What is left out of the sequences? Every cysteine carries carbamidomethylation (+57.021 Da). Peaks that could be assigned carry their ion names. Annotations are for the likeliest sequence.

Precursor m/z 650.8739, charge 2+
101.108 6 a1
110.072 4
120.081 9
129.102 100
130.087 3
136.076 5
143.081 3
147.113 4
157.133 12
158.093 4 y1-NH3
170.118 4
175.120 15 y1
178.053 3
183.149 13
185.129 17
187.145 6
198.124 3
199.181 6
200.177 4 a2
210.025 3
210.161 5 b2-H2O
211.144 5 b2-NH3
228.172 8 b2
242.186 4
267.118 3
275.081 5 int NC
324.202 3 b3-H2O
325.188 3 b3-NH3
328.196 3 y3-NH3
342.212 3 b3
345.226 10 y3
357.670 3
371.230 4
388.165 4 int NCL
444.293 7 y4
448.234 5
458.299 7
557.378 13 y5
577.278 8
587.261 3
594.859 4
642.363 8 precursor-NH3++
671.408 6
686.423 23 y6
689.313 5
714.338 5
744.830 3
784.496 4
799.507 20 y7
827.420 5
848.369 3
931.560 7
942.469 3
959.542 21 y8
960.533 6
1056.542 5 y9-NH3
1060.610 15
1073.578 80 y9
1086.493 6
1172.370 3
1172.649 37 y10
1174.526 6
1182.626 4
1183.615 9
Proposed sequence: KVNCLEIVGLR, 99%
PTMs: only the fixed ones
Share of listed intensity explained: 47%
Cleavages seen: 9 of 10
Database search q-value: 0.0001
Measured neutral mass: 1299.733 Da
Order taken from the database: G9-L10

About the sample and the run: Digestion enzyme: trypsin. Tandem mass spectra were obtained on Q Exactive by means of HCD fragmentation.